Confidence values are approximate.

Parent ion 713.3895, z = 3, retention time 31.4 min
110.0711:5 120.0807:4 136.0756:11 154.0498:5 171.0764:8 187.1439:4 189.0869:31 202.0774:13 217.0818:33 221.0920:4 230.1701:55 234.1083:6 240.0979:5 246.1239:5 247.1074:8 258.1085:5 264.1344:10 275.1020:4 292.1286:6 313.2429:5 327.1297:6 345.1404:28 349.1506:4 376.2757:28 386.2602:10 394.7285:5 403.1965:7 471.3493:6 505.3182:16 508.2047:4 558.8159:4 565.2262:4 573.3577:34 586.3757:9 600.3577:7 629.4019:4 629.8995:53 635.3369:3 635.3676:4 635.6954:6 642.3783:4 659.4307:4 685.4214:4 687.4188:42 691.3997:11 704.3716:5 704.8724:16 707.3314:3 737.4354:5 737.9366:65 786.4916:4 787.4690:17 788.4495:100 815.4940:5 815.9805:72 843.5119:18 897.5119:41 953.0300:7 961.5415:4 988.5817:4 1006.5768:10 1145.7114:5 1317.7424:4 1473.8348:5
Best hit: SEQYGVTDIK(tmt)PWEK(tmt) [possible, 50%] / SEQYGVTDLK(tmt)PWEK(tmt) [possible, 50%]
Mass alone cannot separate the I and L versions.
Neutral mass: 2137.147 Da
Matched peaks (top candidate):
376.28	y1
505.32	y2
691.40	y3
788.45	y4
394.73	y4++
1145.71	y5
573.36	y5++
629.90	y6++
687.42	y7++
737.94	y8++
787.47	y9++
815.98	y10++
897.51	y11++
961.54	y12++
217.08	b2
345.14	b3
508.20	b4
565.23	b5
953.03	y12-NH3++
327.13	b3-H2O
189.09	a2
221.09	internal YG
240.10	internal EQ-H2O
258.11	internal EQ
264.13	internal QY-CO
292.13	internal QY
349.15	internal QYG
471.35	internal IK(tmt)
586.38	internal DIK(tmt)
136.08	imm Y
230.17	tag ion

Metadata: Source species: Chryseobacterium sp. P567. Sample conditions: strain: WX1; material: cells; time: 24 h; medium: doxycycline degradation medium. Proteolysis was carried out with trypsin. MS instrument: Orbitrap Exploris 480 | fragmentation: HCD.